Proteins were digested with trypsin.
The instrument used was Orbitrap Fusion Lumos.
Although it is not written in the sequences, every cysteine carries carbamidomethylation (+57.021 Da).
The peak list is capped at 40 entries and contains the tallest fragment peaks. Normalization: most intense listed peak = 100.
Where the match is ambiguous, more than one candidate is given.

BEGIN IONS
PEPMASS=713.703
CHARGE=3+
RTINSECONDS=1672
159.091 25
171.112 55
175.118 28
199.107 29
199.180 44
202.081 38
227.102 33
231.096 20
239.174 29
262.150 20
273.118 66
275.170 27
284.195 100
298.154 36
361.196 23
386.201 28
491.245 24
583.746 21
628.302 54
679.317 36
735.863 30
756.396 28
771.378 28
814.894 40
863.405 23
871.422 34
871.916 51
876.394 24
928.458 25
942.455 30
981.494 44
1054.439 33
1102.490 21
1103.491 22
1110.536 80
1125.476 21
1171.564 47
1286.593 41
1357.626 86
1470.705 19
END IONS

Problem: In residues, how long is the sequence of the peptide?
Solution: Residue count: 21.

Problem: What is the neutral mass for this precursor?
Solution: That works out to 2138.087 Da: (m/z − 1.00728) × 3.

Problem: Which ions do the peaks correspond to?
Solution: 171.112 b2, 202.081 NS internal, 273.118 NSA internal, 275.170 y3, 284.195 b3, 386.201 y4-H2O, 491.245 y5, 628.302 y6, 679.317 y13++, 735.863 y14++, 756.396 y7, 771.378 y15++, 814.894 y16++, 863.405 y17-NH3++, 871.422 y8, 871.916 y17++, 928.458 y18++, 942.455 y9, 1171.564 y11, 1286.593 y12, 1357.626 y13, 1470.705 y14

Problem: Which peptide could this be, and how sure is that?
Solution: GLLINSAIADTQAN(deam)KHSEGAK
Reliability: very high, 99%

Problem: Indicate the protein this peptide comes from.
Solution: Tetratricopeptide TPR_2 repeat protein (Fjoh_2585, A5FGQ1), residues 119 to 139.

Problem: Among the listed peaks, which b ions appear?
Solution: b2 and b3.

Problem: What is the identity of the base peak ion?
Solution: m/z: 284.195 | Ion: b3 | Description: the first 3 residues (GLL), charge 1+

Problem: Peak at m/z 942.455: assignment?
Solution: m/z 942.455: y9, the last 9 residues (ANKHSEGAK), charge 1+.